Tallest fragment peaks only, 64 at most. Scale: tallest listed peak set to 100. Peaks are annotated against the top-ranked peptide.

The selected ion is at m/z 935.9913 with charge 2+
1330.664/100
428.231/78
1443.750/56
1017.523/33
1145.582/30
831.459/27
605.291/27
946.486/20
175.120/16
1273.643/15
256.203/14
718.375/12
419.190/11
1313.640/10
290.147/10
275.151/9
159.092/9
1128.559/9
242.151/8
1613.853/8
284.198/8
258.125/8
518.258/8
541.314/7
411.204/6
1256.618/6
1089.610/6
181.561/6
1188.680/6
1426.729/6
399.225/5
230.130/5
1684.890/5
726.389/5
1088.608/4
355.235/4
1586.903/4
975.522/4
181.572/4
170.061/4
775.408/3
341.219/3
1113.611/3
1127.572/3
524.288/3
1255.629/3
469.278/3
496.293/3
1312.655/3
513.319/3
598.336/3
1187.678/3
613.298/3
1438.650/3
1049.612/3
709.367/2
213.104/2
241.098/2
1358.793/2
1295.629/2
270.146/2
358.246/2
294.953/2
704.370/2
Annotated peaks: y1 (175.120), y2 (290.147), y3 (419.190), y4 (518.258), y5 (605.291), y6 (718.375), y7 (831.459), y8 (946.486), y9 (1017.523), y10 (1145.582), y11 (1273.643), y12 (1330.664), y13 (1443.750), y14 (1613.853), y15 (1684.890), b2 (258.125), b3 (428.231), b4 (541.314), b5 (598.336), b6 (726.389), y10-H2O (1127.572), y10-NH3 (1128.559), y11-H2O (1255.629), y11-NH3 (1256.618), y12-H2O (1312.655), y12-NH3 (1313.640), y13-NH3 (1426.729), b3-NH3 (411.204), b4-NH3 (524.288), b6-NH3 (709.367), a2 (230.130), a4 (513.319), int. AK[Acetyl] (242.151), int. K[Acetyl]L-CO (256.203), int. K[Acetyl]L (284.198), int. K[Acetyl]LG (341.219), int. AK[Acetyl]L (355.235), int. K[Acetyl]LGQ (469.278), imm(W) (159.092)
Candidates:
  WAK[Acetyl]LGQQADLLSVEDR	almost certain
Elemental formula: C82H131N23O27
Calculated monoisotopic mass: 1869.9585 Da
Backbone bonds with an ion: 15 of 15
Order not fixed by the main ion series: none

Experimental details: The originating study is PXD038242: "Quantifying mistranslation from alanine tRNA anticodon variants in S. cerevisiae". Organism(s): Saccharomyces cerevisiae. Recorded for this sample: material: cells; medium: medium lacking leucine and uracil. The digesting enzyme was trypsin. Which instrument and fragmentation? Orbitrap Eclipse and HCD.